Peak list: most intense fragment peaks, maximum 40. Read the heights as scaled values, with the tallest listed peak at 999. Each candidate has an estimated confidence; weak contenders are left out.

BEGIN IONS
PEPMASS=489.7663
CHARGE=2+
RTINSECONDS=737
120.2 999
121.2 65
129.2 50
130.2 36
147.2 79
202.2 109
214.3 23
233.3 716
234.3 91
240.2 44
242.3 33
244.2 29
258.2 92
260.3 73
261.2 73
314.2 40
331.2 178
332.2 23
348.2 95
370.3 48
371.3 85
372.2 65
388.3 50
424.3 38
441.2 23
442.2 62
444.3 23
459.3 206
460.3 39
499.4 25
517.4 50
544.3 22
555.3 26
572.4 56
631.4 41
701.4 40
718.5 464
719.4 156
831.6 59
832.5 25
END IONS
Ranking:
#1 FISNEQIK: near certain, 99%
PTMs: none
Calculated monoisotopic mass: 977.5182 Da
Explained intensity: 52%
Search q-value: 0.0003
Order taken from the database: none
Marked peaks:
y1	147.2
y2	260.3
y3	388.3
y4	517.4
y5	631.4
y6	718.5
y7	831.6
b2	261.2
b3	348.2
b6	719.4
b7	832.5
y1-H2O	129.2
y2-H2O	242.3
y3-H2O	370.3
y3-NH3	371.3
y4-H2O	499.4
b3-NH3	331.2
b4-H2O	444.3
a2	233.3

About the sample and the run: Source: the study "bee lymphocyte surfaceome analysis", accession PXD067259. The sample was sourced from Apis mellifera. Sample details: material: hemocytes; extract: cell-surface tryptic shaving peptides. Enzymatic digestion was performed using trypsin. The instrument in this experiment was Orbitrap Exploris 240; ions were fragmented by HCD. Fragments were measured at unit resolution, so match them within 0.5 m/z.